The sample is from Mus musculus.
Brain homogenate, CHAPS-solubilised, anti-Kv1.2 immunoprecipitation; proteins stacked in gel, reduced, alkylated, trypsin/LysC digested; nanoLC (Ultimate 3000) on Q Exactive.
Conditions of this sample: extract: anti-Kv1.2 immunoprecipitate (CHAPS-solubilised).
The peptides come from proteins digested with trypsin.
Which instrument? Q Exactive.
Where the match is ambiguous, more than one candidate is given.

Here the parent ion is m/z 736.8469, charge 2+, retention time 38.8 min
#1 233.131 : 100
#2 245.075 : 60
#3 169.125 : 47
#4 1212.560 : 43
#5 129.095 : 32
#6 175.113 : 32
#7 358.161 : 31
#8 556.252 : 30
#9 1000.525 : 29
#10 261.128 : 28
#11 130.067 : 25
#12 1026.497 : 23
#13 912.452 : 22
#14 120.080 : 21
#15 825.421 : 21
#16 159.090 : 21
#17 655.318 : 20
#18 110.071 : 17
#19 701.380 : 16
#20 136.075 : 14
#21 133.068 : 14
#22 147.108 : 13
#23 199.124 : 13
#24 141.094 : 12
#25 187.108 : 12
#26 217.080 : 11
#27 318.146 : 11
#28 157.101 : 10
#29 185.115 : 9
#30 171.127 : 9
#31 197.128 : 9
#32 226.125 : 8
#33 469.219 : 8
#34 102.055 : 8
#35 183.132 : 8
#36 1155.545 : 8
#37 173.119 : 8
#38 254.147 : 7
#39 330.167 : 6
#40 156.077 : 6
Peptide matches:
1) M(ox)IGENSGLVSYMR - near certain
Modifications: oxidation on M1
Chemical formula: C61H101N17O21S2
Theoretical neutral mass: 1471.6799 Da
Matched intensity: 43%
Bond coverage: 8 of 12
Measured neutral mass: 1471.679 Da
Annotated peaks: [(102.055, "imm(E)"), (136.075, "imm(Y)"), (197.128, "b2-64"), (233.131, "a2"), (254.147, "b3-64"), (261.128, "b2"), (318.146, "b3"), (469.219, "y3"), (556.252, "y4"), (655.318, "y5"), (825.421, "y7"), (912.452, "y8"), (1026.497, "y9"), (1155.545, "y10"), (1212.560, "y11")]